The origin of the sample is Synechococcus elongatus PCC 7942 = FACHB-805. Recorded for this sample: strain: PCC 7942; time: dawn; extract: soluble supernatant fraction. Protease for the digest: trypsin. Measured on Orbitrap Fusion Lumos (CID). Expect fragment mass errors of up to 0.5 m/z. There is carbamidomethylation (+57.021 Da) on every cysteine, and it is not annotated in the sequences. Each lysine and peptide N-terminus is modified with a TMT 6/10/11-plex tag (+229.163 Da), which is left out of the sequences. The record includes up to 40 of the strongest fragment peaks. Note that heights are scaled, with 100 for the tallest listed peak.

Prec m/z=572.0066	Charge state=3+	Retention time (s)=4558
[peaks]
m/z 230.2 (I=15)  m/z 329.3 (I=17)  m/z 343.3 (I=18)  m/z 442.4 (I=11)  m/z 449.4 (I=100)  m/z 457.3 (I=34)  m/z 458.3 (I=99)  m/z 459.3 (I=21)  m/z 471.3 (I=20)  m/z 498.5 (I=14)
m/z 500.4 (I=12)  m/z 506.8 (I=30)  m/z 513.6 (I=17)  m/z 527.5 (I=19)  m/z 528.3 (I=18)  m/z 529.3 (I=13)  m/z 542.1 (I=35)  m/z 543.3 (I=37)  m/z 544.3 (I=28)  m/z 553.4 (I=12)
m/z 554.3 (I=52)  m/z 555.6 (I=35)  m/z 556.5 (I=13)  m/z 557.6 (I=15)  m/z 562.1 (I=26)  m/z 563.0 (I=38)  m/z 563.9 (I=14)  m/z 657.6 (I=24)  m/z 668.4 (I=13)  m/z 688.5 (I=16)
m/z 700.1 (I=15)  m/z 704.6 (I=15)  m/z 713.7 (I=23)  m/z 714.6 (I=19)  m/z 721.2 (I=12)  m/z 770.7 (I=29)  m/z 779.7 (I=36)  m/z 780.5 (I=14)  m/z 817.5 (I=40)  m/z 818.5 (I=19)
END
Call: VSIRPDEISSIIR
Estimated confidence: 99%
PTMs: only the fixed ones
Elemental formula: C72[13C]4H133N20[15N]O23
Order not shown by the fragments: S2-R4, P5-D6, I8-S10
Peak labels:
b6^2 449.4
y7 817.5
b12^2 770.7
b10^2 657.6
y4-17 471.3
y7+i 818.5
b4^2 343.3
b1 329.3
y6 688.5
b4-17 668.4